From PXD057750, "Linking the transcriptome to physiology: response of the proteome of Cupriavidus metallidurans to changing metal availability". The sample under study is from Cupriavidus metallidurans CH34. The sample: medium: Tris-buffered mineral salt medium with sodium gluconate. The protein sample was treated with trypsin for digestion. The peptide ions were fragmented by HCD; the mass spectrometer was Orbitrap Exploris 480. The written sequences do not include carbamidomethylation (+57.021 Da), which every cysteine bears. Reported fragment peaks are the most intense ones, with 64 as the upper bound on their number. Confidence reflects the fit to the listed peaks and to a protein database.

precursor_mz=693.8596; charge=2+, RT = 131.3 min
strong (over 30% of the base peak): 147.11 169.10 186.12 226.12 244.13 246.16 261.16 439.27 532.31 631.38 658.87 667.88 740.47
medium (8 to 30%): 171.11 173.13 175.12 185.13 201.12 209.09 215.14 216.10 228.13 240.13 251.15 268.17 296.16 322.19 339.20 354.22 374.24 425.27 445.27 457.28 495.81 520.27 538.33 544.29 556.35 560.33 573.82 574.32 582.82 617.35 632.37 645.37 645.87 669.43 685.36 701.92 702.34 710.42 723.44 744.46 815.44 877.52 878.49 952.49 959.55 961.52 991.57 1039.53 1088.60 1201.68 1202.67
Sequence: SLFSHLANVGDAR
Confidence in the match: fairly high, 90%
PTMs: none
Calculated monoisotopic mass: 1385.7052 Da
Precursor mass error: -0.4 ppm
Bond coverage: 7 of 12
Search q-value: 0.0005
From protein: O-Acetylhomoserine sulfhydrylase (metY, Q1LPA6)
Taxon: Cupriavidus metallidurans
Termini: one end was not made by the enzyme
Residues whose order the peaks leave open: S1-L2, A7-D11
Matched peaks: 173.13 is a_2+; 175.12 is y_1+; 201.12 is b_2+; 246.16 is y_2+; 520.27 is y_10++; 685.36 is b_6+; 815.44 is y_8+; 952.49 is y_9+; 1039.53 is y_10+